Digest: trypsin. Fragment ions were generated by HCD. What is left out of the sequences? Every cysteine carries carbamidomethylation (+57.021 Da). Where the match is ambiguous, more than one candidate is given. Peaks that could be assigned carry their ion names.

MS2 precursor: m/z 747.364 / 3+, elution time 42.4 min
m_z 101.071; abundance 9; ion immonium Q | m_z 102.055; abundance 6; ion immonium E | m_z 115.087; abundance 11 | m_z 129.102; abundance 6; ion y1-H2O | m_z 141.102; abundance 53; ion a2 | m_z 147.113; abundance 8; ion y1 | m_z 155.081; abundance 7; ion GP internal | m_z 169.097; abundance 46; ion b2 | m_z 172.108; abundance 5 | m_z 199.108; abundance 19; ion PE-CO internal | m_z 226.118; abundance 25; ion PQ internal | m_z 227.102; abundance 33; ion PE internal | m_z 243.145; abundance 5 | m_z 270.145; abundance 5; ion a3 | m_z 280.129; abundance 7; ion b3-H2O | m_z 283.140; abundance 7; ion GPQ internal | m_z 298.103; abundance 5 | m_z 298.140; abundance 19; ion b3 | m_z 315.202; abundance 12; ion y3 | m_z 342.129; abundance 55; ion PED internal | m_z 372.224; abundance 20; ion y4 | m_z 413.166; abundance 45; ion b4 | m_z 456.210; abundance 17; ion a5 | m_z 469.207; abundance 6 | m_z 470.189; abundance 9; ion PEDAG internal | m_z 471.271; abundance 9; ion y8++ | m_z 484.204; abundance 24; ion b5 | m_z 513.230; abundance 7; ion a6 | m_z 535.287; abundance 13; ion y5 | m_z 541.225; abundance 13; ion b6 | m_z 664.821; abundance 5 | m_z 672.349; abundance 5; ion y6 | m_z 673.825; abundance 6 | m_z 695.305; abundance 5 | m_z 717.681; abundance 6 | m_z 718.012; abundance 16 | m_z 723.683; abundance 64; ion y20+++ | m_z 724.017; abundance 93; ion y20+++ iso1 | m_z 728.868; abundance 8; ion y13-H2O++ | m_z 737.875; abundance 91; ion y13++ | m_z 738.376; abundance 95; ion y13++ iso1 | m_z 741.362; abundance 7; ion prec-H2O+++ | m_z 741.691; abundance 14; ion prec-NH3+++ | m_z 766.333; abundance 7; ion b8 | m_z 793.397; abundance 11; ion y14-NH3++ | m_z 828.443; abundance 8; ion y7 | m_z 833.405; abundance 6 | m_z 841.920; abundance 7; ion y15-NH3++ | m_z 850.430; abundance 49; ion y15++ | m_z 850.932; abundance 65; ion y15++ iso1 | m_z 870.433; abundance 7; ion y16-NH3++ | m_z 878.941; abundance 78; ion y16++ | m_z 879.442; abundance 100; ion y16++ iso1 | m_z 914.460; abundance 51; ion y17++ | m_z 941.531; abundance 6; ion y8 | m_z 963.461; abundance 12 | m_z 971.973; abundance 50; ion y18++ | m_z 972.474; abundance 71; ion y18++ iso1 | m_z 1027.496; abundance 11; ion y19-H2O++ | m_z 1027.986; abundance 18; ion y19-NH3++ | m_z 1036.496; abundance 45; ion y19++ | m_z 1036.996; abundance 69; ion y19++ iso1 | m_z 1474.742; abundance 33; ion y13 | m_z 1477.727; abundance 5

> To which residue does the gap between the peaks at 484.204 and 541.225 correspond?
Taking the difference yields 57.021, in agreement with glycine (G), residue mass 57.021.

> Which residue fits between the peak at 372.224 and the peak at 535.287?
The gap equals 163.063 and corresponds to tyrosine (Y), which has a residue mass of 163.063.

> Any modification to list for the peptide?
Nope.

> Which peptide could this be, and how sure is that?
APEDAGPQPGSYEIRHYGPAK
Reliability: 0.99